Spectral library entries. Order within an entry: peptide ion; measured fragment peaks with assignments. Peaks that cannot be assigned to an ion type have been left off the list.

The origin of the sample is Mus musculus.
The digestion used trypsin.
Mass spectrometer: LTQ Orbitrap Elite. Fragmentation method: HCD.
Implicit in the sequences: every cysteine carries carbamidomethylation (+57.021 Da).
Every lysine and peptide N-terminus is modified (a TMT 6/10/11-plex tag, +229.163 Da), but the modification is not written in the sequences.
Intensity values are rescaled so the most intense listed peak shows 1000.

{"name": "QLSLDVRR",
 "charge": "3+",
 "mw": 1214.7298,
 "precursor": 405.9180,
 "mz_values": [101.071,112.087,157.108,158.093,166.115,173.129,175.119,201.125,207.135,215.648,230.171,256.177,264.649,314.194,330.235,358.229,413.258,429.763,430.290,471.312,528.288,540.334,545.316,558.349,641.376,728.409,745.441,786.464,841.498],
 "intensity_values": [44,166,54,76,65,45,708,43,148,1000,356,58,43,216,140,463,130,75,82,168,176,41,45,122,71,105,53,142,82],
 "ion": ["imm Q","imm R-NH3","y1-H2O","y1-NH3","y2(2+)","internal LS-CO","y1","internal LS","y3-NH3(2+)","y3(2+)","intact tag","internal VR","y4-NH3(2+)","y2-NH3","a1","b1","y3-NH3","y7(2+)","y3","b2","y4-NH3","b3-H2O","y4","b3","y5-NH3","y6-NH3","y6","b5","y7-NH3"]}
Conf.: 99%

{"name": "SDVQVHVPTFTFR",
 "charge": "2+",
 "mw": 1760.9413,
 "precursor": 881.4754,
 "mz_values": [110.071,120.081,175.119,230.171,289.206,305.163,317.202,334.187,432.230,447.225,448.244,531.291,631.361,659.357,730.425,751.383,758.425,768.411,867.484,895.481,1004.526,1103.598,1330.742],
 "intensity_values": [666,102,129,1000,52,53,49,52,343,61,71,157,82,292,79,68,246,248,110,201,82,67,50],
 "ion": ["imm H","imm F","y1","intact tag","a1","y2-NH3","b1","internal HVP","b2","internal PTFT","b6(2+)","b3","a4","b4","a5","y6-NH3","b5","y6","y7","b6","y8","y9","y11"]}
Conf.: 99%

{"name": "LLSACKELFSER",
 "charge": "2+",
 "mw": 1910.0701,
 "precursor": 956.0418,
 "mz_values": [112.087,158.093,175.119,230.170,304.162,315.260,343.255,391.193,428.343,456.338,538.261,543.373,614.408,630.874,651.348,687.414,774.426,780.386,804.460,947.535,1137.632,1260.727,1297.659,1368.724,1438.728,1455.750,1551.790,1568.832,1736.938],
 "intensity_values": [39,33,244,1000,31,292,377,60,47,147,61,118,55,35,151,43,39,62,29,105,29,39,39,53,48,165,44,179,182],
 "ion": ["imm R-NH3","y1-NH3","y1","intact tag","y2","a1","b1","y3","a2","b2","y4","b3","b4","b7(2+)","y5","b8(2+)","b5","y6","b10(2+)","parent-NH3(2+)","y7","b7","y8","y9","y10-NH3","y10","y11-NH3","y11","b11"]}
Conf.: 99%

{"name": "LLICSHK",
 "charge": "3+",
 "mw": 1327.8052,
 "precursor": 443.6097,
 "mz_values": [110.072,133.043,197.104,199.181,225.099,227.175,230.171,257.172,300.688,315.260,343.255,376.277,380.703,428.345,456.340,513.336,541.429,569.424,582.358,600.369,701.461,729.454,760.400,788.492,816.487,873.486],
 "intensity_values": [635,347,54,58,51,34,635,234,49,176,667,756,56,121,1000,267,49,280,32,173,56,109,100,31,29,26],
 "ion": ["imm H","imm C(cam)","internal SH-CO","internal LI-CO","internal SH","internal LI","intact tag","y2(2+)","y3(2+)","a1","b1","y1","y4(2+)","a2","b2","y2","a3","b3","y3-H2O","y3","a4","b4","y4","a5","b5","y5"]}
Conf.: 99%

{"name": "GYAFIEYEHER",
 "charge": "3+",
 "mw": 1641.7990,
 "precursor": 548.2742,
 "mz_values": [102.055,110.071,112.087,120.081,136.076,158.093,175.119,215.140,221.116,230.171,239.115,243.133,249.099,265.119,267.110,287.192,293.114,304.162,396.152,422.261,424.195,430.174,441.222,450.255,493.298,521.293,552.254,553.238,559.217,570.265,640.368,668.362,716.304,733.328,753.453,781.445,844.363,845.352,862.371,910.485,975.456],
 "intensity_values": [125,375,35,807,358,30,250,25,26,217,52,32,73,58,182,120,25,112,30,207,147,56,216,545,303,1000,38,33,48,163,300,503,38,239,30,55,93,53,252,40,61],
 "ion": ["imm E","imm H","imm R-NH3","imm F","imm Y","y1-NH3","y1","internal IE-CO","y3(2+)","intact tag","internal EH-CO","internal IE","internal EH-H2O","internal EY-CO","internal EH","b1","internal EY","y2","internal EHE","a2","y3-NH3","internal YEH","y3","b2","a3","b3","y4-H2O","y4-NH3","internal EYEH","y4","a4","b4","y5-NH3","y5","a5","b5","y6-H2O","y6-NH3","y6","b6","y7"]}
Conf.: 99%